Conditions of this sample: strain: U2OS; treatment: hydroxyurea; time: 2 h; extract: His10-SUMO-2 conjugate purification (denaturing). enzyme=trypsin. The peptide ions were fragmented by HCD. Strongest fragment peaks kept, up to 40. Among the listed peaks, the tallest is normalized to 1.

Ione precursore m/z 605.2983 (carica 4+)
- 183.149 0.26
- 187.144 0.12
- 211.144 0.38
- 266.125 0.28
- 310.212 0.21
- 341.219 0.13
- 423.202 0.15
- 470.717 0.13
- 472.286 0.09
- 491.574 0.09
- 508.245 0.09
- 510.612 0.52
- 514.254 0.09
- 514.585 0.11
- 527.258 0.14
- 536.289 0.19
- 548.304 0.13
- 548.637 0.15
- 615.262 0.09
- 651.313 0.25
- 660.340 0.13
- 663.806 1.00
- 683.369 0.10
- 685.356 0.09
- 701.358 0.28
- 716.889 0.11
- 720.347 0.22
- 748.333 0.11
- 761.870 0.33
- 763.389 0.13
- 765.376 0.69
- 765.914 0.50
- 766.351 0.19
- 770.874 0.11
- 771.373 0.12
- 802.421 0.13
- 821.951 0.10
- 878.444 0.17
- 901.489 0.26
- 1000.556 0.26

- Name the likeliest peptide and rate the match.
  HQPDHPDLLTGDLTLNDIM(ox)TR [99%]

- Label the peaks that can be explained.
  663.81 -> b12 2+, 761.87 -> b14-H2O 2+, 266.13 -> b2, 701.36 -> y6-CH4SO, 651.31 -> y5, 720.35 -> b13 2+, 536.29 -> y4, 878.44 -> y7, 423.20 -> y3, 527.26 -> b9 2+, 470.72 -> b8 2+, 771.37 -> b14 2+ isotope, 748.33 -> y6-NH3, 770.87 -> b14 2+, 514.59 -> b14 3+ isotope, 615.26 -> b5, 472.29 -> y4-CH4SO, 514.25 -> b14 3+